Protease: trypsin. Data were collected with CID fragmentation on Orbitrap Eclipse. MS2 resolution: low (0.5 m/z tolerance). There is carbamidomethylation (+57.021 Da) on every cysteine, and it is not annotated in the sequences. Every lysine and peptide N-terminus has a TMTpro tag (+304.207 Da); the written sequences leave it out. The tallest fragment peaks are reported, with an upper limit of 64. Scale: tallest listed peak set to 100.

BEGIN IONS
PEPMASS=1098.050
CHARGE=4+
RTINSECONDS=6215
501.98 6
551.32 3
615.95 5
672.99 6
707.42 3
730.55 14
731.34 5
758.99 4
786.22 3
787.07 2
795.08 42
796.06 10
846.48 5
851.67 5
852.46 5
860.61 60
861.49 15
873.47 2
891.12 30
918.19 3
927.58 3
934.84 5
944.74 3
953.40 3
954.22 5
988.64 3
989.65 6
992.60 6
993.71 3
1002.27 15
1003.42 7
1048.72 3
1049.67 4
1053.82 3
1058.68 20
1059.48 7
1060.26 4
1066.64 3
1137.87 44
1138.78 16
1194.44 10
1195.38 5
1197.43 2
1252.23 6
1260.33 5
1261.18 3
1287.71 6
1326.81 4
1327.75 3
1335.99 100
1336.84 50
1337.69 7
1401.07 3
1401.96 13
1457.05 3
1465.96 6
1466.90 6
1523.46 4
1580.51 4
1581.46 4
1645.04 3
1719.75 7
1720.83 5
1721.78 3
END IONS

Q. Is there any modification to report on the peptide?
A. None to report.

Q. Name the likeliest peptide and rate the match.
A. SHCIAEVENDEMPADLPSLAADFVESKDVCK (99%)

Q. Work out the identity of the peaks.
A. b7++ = 551.32 | b10++ = 730.55 | b11++ = 795.08 | y9++ or b12++ = 860.61 | b5 = 873.47 | y19+++ = 891.12 | y11++ = 953.40 | b6 = 1002.27 | b6 isotope = 1003.42 | b16++ = 1058.68 | y15++ = 1137.87 | y16++ = 1194.44 | y19++ or b22++ = 1335.99 | y20++ = 1401.07

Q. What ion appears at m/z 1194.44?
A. m/z 1194.44, ion y16++, the last 16 residues (LPSLAADFVESKDVCK), charge 2+.

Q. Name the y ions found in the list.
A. y11, y15, y16, y19 and y20.

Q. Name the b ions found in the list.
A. b5, b6, b7, b10, b11 and b16.